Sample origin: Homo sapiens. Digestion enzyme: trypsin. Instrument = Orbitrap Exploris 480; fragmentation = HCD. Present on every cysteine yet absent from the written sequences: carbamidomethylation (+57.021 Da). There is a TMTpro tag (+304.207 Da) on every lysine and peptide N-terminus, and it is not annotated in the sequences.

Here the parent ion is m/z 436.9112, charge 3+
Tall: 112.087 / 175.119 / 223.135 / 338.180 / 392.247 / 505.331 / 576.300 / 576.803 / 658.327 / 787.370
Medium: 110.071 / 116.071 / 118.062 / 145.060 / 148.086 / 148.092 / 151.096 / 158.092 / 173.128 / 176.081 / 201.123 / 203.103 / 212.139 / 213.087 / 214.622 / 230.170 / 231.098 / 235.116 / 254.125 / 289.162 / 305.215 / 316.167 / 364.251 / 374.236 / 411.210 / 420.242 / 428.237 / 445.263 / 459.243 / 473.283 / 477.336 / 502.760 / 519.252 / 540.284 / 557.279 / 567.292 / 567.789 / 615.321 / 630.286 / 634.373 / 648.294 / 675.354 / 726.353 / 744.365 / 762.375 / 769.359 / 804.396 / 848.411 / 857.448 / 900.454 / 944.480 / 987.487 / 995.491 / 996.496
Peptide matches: {"SLETENRR": "99%"}
Modifications: only the fixed ones
Intensity explained: 56%
Bond coverage: 5 of 7
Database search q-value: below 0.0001
From protein: Keratin, type I cytoskeletal 18 (KRT18, P05783)
Protein positions: 100-107
Neutral mass: 1307.712 Da
Fragment ions: 112.09 -> immonium R-NH3; 158.09 -> y1-NH3; 175.12 -> y1; 203.10 -> ET-CO internal; 213.09 -> ET-H2O internal; 214.62 -> y3-NH3++; 223.14 -> y3++; 231.10 -> ET internal; 305.22 -> intact tag; 338.18 -> y5++; 364.25 -> a1; 392.25 -> b1; 428.24 -> y3-NH3; 445.26 -> y3; 459.24 -> y7++; 477.34 -> a2; 505.33 -> b2; 557.28 -> y4-NH3; 634.37 -> b3; 658.33 -> y5-NH3; 675.35 -> y5; 787.37 -> y6-NH3; 804.40 -> y6; 900.45 -> y7-NH3